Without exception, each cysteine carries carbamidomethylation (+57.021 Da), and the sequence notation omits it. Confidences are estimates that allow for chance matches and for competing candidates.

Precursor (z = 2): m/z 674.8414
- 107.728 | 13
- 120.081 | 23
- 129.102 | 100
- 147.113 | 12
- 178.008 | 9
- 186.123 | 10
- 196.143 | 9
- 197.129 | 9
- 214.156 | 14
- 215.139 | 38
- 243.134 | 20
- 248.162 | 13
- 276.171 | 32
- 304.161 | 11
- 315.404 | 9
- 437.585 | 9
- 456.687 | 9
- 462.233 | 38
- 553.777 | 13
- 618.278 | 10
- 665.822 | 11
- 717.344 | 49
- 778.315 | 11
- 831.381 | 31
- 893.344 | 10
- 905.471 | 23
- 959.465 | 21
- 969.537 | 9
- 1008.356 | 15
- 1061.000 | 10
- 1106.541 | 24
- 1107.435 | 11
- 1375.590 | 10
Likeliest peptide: EIFKNPEDQTK (firm)
Calculated mass: 1347.6670 Da; Error: +0.9 ppm; Matched intensity: 54%; Cleavages seen: 6 of 10; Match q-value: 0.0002; From protein: NADH-cytochrome b5 reductase (ASPBRDRAFT_63630, A0A1L9UTK1); Location: 201-211; Species: Aspergillus brasiliensis; Residues the ladder does not order: E1-I2, P6-Q9
Fragment annotation:
| m/z | ion |
|---|---|
| 120.081 | Imm-F |
| 129.102 | y1-H2O |
| 147.113 | y1 |
| 215.139 | a2 |
| 243.134 | b2 |
| 248.162 | y2 |
| 553.777 | y9^2 |
| 717.344 | y6 |
| 831.381 | y7 |
| 959.465 | y8 |
| 1106.541 | y9 |

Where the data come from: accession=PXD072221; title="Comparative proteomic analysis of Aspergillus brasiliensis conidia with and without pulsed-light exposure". Source organism: Aspergillus brasiliensis CBS 101740. Shotgun proteomics compared Aspergillus brasiliensis conidia exposed to a high-fluence pulsed-light treatment (xenon lamp) with untreated conidia, to assess molecular alterations such as oxidative damage. Four biological replicates per condition, label-free. Sample conditions: strain: CBS 101740; material: conidia; treatment: pulsed light; dose: 1.24 J/cm2. Protein digestion was performed with trypsin. Which instrument? Q Exactive HF.